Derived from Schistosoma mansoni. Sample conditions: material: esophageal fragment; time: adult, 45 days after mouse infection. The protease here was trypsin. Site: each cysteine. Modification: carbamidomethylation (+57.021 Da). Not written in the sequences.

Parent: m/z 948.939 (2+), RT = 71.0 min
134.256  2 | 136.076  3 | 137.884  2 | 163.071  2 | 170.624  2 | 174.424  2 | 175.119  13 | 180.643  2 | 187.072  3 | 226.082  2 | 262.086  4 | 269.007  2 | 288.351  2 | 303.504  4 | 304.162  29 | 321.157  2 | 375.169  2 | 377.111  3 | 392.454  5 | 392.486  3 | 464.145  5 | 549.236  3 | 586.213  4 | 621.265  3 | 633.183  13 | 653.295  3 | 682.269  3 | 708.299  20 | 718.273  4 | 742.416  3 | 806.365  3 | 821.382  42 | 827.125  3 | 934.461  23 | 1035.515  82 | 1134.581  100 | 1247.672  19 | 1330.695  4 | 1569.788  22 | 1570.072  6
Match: GESDNM(+15.99)IVTILSAMDER
P(correct): 0.99
Lower-ranked matches: none close
Modified residues: oxidation on M6
Molecular formula: C76H129N21O31S2
Calculated monoisotopic mass: 1895.8605 Da
Matched intensity: 81%
Protein: Eukaryotic translation initiation factor 5A (G4VDD2)
Protein's organism: Schistosoma mansoni
Order not shown by the fragments: G1-E2, S3-M6, A13-D15
Identified fragments:
- y1+, 175.119
- b2+, 187.072
- NM(+15.99) internal, 262.086
- y2+, 304.162
- NM(+15.99)I internal, 375.169
- DNM(+15.99) internal, 377.111
- SDNM(+15.99) internal, 464.145
- b6-CH4SO+, 586.213
- y5+, 621.265
- b6-NH3+, 633.183
- y6+, 708.299
- y7+, 821.382
- y8+, 934.461
- y9+, 1035.515
- y10+, 1134.581
- y11+, 1247.672